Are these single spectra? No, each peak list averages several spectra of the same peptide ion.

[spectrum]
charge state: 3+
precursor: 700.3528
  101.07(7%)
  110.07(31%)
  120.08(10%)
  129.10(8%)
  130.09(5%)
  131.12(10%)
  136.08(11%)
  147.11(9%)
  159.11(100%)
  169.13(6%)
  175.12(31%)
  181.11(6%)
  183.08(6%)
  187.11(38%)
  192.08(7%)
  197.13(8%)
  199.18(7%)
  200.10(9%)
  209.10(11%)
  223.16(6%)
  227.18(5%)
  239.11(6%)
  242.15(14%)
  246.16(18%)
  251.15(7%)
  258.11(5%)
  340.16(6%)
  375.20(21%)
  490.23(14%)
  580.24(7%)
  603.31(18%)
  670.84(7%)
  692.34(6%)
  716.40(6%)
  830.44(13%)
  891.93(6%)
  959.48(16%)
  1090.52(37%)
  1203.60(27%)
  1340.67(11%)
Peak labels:
| m/z | ion |
|---|---|
| 101.07 | immonium Q |
| 110.07 | immonium H |
| 159.11 | a2 |
| 175.12 | y1 |
| 187.11 | b2 |
| 199.18 | internal LL-28 |
| 223.16 | internal HL-28 |
| 227.18 | internal LL |
| 239.11 | internal TH |
| 242.15 | internal LQ |
| 246.16 | y2 |
| 251.15 | internal HL |
| 258.11 | internal QE |
| 340.16 | internal TTH |
| 375.20 | y3 |
| 490.23 | y4 |
| 603.31 | y5 |
| 670.84 | y11^2 |
| 716.40 | y6 |
| 830.44 | y7 |
| 891.93 | y15-17^2 |
| 959.48 | y8 |
| 1090.52 | y9 |
| 1203.60 | y10 |
| 1340.67 | y11 |
Proposed peptide: SVLQETTHLMENLLDEAR
Certainty: 0.99
Close rivals: none in contention
Modified residues: none
Molecular formula: C88H147N25O32S
Calculated monoisotopic mass: 2098.0365 Da
Matched intensity: 79%
Bonds covered: 12 of 17
From protein: Chemotaxis protein CheA (cheA, P07363)
Residues: 60-77
Order taken from the database: S1-V2, L3-T7

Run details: Sample species: Escherichia coli. Fragmentation | HCD.